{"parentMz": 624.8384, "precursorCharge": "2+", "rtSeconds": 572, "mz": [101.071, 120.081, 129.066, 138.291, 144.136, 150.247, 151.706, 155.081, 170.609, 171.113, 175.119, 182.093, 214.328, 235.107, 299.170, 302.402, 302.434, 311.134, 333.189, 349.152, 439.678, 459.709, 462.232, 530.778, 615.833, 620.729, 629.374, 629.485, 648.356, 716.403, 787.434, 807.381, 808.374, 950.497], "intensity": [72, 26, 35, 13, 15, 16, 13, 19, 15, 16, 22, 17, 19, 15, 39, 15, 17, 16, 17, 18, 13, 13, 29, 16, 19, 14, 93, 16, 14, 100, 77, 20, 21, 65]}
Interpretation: LGQYASPTAK[Carbamidomethyl]R 70% / something unlisted 30%
Neutral mass: 1247.662 Da
Explained peaks:
y1: 175.119
y5: 629.374
y6: 716.403
y7: 787.434
y8: 950.497
b2: 171.113
b3: 299.170
b4: 462.232
y9-H2O 2+: 530.778
p-H2O 2+: 615.833
int(YA): 235.107
int(GQY): 349.152
imm(Q): 101.071

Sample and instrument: Sample species: Homo sapiens. Sample details: material: synovial fluid; clinical group: knee osteoarthritis. Protein digestion was performed with trypsin. MS instrument: Q Exactive HF-X | fragmentation: HCD.